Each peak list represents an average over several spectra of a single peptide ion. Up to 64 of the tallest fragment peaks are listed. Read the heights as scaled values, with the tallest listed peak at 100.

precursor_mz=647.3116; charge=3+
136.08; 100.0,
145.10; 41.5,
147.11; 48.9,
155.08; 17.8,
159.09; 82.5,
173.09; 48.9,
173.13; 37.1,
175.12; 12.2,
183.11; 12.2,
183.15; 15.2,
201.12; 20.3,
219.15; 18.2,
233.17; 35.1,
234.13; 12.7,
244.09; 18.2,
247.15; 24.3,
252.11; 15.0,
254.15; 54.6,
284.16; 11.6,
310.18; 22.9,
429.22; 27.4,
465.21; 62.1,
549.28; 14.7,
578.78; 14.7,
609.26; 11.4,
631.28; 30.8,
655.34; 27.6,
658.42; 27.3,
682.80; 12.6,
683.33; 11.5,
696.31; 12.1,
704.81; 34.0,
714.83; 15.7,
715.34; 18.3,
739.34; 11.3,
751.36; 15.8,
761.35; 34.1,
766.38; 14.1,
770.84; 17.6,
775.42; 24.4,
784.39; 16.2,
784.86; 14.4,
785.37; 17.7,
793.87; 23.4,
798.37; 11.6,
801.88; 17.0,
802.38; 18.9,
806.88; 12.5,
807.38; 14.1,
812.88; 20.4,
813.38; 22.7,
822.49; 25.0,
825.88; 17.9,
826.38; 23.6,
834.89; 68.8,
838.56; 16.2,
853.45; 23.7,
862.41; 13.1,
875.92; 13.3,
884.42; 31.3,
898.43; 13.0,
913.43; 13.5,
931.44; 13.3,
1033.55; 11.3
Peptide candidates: {"ATVFIFPDLNTGNTTYK + a potassium ion in place of a proton (+37.956 Da) (site open)": "99%"}
Fragment annotation: 136.08 Y immonium | 145.10 a2 | 147.11 y1 | 155.08 b2-H2O | 173.09 b2 | 173.13 int. TV-CO | 183.11 int. TV-H2O | 201.12 int. TV | 219.15 int. VF-CO | 247.15 int. VF | 254.15 b3-H2O | 310.18 y2 | 631.28 y11++ | 683.33 y6 | 696.31 y12-NH3++ | 704.81 y12++ | 761.35 y13++ | 766.38 y7-H2O | 784.39 y7 | 825.88 y14-H2O++ | 826.38 y14-NH3++ | 834.89 y14++ | 875.92 y15-NH3++ | 884.42 y15++ | 898.43 y8

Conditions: Source species: Escherichia coli. Fragmentation used: HCD.